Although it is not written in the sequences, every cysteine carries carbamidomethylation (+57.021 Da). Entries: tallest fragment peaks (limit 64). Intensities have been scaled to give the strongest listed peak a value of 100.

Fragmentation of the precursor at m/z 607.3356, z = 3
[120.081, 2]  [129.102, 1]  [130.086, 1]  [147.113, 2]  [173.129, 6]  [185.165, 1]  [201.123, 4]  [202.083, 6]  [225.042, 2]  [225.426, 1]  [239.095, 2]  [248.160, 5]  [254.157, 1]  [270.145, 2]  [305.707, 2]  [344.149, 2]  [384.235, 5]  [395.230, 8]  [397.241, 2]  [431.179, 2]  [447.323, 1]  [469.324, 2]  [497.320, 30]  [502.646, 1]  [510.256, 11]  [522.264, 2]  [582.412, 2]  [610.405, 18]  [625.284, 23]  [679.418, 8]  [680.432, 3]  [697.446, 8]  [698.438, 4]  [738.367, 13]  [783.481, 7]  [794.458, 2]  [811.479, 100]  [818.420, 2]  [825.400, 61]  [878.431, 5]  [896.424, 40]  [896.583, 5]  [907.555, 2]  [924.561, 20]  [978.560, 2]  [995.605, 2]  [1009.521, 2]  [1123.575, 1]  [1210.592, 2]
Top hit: RLNLLSNLASIDDFTK
Conf.: 0.99
Chemical formula: C80H134N22O26; Theoretical neutral mass: 1818.9840 Da; Matched intensity: 80%; Backbone bonds with an ion: 12 of 15; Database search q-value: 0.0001; Species: Trichoplusia ni; Residues whose order the peaks leave open: R1-N3, S6-N7
Fragment assignments:
120.081 imm F
129.102 y1-H2O
130.086 y1-NH3
147.113 y1
173.129 int(LS-CO)
201.123 int(LS)
202.083 int(SN)
248.160 y2
305.707 b5^2
344.149 int(IDD)
384.235 b3
395.230 y3
397.241 b7-H2O^2
431.179 int(SIDD)
469.324 a4
497.320 b4
510.256 y4
582.412 a5
610.405 b5
625.284 y5
738.367 y6
783.481 a7
794.458 b7-NH3
811.479 b7
825.400 y7
878.431 y8-H2O
924.561 b8
995.605 b9
1009.521 y9
1210.592 y11

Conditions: Organisms in this study: Spodoptera frugiperda and Trichoplusia ni. Recorded for this sample: strain: High Five; material: cells; extract: tryptic peptides, high pH reversed-phase prefractionated; method: MaxQuant Andromeda peak list, HCD FTMS. Digestion of the proteins employed trypsin. The peak lists were processed by MaxQuant, which moves fragments of known charge to their 1+ m/z.